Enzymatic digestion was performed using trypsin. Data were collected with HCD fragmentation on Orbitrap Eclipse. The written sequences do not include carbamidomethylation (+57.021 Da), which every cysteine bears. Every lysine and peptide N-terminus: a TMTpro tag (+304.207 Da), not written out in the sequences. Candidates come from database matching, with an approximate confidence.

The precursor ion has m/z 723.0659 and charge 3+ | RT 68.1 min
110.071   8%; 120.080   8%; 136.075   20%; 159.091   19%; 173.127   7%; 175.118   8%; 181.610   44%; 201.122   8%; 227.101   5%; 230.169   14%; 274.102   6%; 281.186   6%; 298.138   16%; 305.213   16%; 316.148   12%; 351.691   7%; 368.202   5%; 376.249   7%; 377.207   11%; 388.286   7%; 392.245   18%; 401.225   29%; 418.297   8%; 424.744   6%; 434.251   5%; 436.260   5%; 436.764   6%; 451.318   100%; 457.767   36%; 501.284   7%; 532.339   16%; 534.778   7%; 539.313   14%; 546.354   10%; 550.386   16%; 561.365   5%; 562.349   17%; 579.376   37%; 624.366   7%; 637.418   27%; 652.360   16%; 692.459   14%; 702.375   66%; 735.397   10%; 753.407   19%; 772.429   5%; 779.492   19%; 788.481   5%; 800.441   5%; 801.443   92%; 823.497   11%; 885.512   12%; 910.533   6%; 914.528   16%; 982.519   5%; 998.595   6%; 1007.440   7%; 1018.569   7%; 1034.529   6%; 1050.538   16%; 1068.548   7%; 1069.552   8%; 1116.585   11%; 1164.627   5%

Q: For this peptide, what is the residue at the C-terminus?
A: It is lysine (K).

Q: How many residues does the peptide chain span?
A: It has 13 residues.

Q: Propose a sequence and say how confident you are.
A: SPYTLDSLYWSVK (confidence 99%)

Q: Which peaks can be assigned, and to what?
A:
* 136.075 = imm(Y)
* 159.091 = imm(W)
* 298.138 = internal LDS-H2O
* 305.213 = cleaved tag
* 316.148 = internal LDS
* 392.245 = b1
* 451.318 = y1
* 550.386 = y2
* 624.366 = a3
* 637.418 = y3
* 652.360 = b3
* 735.397 = b4-H2O
* 753.407 = b4
* 823.497 = y4
* 1050.538 = b7-H2O
* 1068.548 = b7
* 1069.552 = b7 iso1

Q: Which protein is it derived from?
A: Ribosomal biogenesis protein LAS1L (LAS1L, Q9Y4W2), residues 528 to 540.

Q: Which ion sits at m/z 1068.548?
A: m/z 1068.548 is labelled b7, which refers to the first 7 residues (SPYTLDS), charge 1+.

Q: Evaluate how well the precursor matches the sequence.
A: Calculated m/z 723.0692 implies an error of -4.6 ppm.